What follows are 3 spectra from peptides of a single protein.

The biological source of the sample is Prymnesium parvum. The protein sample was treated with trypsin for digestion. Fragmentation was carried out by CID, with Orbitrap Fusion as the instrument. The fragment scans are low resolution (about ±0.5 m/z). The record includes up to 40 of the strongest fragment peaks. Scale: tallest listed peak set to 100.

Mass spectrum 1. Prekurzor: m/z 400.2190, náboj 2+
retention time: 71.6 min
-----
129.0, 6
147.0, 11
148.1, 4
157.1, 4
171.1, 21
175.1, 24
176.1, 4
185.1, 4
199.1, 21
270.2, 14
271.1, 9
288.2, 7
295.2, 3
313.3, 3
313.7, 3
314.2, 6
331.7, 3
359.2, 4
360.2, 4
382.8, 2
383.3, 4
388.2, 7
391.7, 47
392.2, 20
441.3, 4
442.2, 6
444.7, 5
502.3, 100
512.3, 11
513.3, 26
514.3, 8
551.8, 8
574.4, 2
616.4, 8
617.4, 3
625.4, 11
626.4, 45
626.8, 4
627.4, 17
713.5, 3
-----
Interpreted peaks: {"441.3": "y3+ +FFK", "512.3": "y4+ +A", "625.4": "y5+ +I", "313.3": "y5++", "175.1": "b2+ +SS", "288.2": "b3+ +I", "359.2": "b4+ +A", "129.0": "y1-H2O+", "157.1": "b2-H2O+", "270.2": "b3-H2O+", "147.0": "a2+ or y1+"}
Putative IDs: {"SSIAFFK": "probable, 95%"}

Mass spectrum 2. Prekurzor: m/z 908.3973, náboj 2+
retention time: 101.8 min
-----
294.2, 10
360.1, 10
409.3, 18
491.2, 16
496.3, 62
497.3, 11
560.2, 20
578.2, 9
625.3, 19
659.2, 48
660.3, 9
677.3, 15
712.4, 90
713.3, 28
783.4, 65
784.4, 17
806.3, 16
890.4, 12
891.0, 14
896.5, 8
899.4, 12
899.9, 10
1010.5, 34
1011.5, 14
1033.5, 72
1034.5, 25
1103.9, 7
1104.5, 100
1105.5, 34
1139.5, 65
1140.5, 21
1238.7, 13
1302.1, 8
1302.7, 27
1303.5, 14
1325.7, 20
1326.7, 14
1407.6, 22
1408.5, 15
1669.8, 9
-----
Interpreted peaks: {"294.2": "y2+ +FK", "409.3": "y3+ +D", "496.3": "y4+ +S", "625.3": "y5+ +E", "712.4": "y6+ +S", "783.4": "y7+ +A", "896.5": "y8+ +I", "1010.5": "y9+ +N", "1139.5": "y10+ +E", "1238.7": "y11+ +V", "1325.7": "y12+ +S", "360.1": "b3+ +[+42.0106]-TSE", "491.2": "b4+ +M", "578.2": "b5+ +S", "677.3": "b6+ +V", "806.3": "b7+ +E", "1033.5": "b9+ +NI", "1104.5": "b10+ +A", "1407.6": "b13+ +SES", "1669.8": "b15+ +DF", "560.2": "b5-H2O+", "659.2": "b6-H2O+", "1302.7": "b12-H2O+", "899.4": "precursor-H2O++", "497.3": "y4+ 13C", "660.3": "b6-H2O+ 13C", "713.3": "y6+ 13C", "784.4": "y7+ 13C", "1011.5": "y9+ 13C", "1034.5": "b9+ 13C", "1105.5": "b10+ 13C", "1140.5": "y10+ 13C", "1326.7": "y12+ 13C", "1408.5": "b13+ 13C"}
Putative IDs: {"[+42.0106]-TSEMSVENIASESDFK": "secure, 99%"}

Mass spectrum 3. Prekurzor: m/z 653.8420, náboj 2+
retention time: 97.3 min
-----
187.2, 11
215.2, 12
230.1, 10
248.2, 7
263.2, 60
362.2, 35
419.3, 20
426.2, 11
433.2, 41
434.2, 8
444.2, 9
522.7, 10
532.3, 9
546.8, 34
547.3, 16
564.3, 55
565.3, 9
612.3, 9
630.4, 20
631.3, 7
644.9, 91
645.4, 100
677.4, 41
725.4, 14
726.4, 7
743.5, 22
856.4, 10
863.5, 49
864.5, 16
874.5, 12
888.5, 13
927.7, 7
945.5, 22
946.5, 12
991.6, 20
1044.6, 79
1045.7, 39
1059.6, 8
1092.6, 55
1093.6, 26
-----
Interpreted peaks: {"248.2": "y2+ +TK", "362.2": "y3+ +N", "433.2": "y4+ +A", "564.3": "y5+ +M", "677.4": "y6+ +L", "863.5": "y7+ +W", "991.6": "y8+ +Q", "1092.6": "y9+ +T", "546.8": "y9++", "215.2": "b2+ +TL", "444.2": "b4+ +TQ", "630.4": "b5+ +W", "743.5": "b6+ +L", "874.5": "b7+ +M", "945.5": "b8+ +A", "1059.6": "b9+ +N", "230.1": "y2-H2O+", "426.2": "b4-H2O+", "612.3": "b5-H2O+", "725.4": "b6-H2O+", "856.4": "b7-H2O+", "927.7": "b8-H2O+", "187.2": "a2+", "644.9": "precursor-H2O++", "434.2": "y4+ 13C", "565.3": "y5+ 13C", "631.3": "b5+ 13C", "864.5": "y7+ 13C", "946.5": "b8+ 13C", "1093.6": "y9+ 13C"}
Putative IDs: {"TLTQWLMANTK": "secure, 99%"}

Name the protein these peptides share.
Fructose-1,6-bisphosphatase, cytosolic (AB1Y20_002302, A0AB34JBB3).

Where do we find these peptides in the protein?
TSEMSVENIASESDFK (2-17), TLTQWLMANTK (18-28), SSIAFFK (231-237).

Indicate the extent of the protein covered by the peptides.
34 of its 341 residues (10%).